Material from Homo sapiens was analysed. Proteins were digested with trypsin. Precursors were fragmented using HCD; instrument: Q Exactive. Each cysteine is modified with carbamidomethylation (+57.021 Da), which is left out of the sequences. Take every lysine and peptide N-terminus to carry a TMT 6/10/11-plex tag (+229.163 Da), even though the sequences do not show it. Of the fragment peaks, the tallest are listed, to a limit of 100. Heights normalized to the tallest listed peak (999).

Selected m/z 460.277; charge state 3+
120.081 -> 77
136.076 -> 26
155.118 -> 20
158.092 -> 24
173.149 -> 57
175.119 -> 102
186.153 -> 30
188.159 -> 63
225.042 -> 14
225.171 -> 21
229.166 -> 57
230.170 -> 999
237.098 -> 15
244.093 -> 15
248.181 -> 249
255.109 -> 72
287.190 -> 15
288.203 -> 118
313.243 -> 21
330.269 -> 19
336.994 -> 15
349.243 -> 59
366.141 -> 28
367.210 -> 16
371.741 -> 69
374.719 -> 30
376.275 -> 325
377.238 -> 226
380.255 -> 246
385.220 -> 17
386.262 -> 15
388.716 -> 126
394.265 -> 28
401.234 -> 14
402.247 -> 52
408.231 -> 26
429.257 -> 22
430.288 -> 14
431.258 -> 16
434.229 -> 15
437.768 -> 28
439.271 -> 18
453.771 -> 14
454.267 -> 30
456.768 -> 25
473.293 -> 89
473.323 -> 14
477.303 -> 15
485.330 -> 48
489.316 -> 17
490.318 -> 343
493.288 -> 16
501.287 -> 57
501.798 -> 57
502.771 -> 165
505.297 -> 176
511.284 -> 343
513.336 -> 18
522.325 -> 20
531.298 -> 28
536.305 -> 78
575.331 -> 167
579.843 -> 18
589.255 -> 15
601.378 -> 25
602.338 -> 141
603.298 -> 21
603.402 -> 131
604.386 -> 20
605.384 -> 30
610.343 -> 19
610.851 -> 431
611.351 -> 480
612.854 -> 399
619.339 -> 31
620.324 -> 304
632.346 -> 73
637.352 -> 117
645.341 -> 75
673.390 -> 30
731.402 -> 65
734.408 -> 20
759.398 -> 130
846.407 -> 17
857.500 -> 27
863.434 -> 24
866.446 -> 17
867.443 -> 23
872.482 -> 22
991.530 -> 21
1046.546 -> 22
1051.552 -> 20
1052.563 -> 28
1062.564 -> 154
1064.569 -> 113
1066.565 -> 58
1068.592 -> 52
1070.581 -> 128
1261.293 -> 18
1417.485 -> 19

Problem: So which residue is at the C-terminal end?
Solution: Lysine, written K.

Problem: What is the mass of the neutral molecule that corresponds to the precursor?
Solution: By the relation M = (m/z − 1.00728) × 3, M is 1377.809 Da.

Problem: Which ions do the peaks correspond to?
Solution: imm F = 120.081; whole tag = 230.170; a1 = 349.243; y4-NH3(2+) = 371.741; y1 = 376.275; b1 = 377.238; y4(2+) = 380.255; internal DRL = 385.220; b4(2+) = 388.716; y5-NH3(2+) = 429.257; y5(2+) = 437.768; y2-NH3 = 473.293; a2 = 477.303; y2 = 490.318; y6-NH3(2+) = 493.288; y6(2+) = 501.798; b2 = 505.297; b3-NH3 = 603.298; y3 = 603.402; b3 = 620.324; b4-NH3 = 759.398; y5-NH3 = 857.500; b5-NH3 = 872.482

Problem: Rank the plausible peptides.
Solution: FQDRLNK
ID confidence: 99%

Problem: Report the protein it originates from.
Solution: U5 small nuclear ribonucleoprotein 200 kDa helicase (SNRNP200, O75643), residues 1397 to 1403.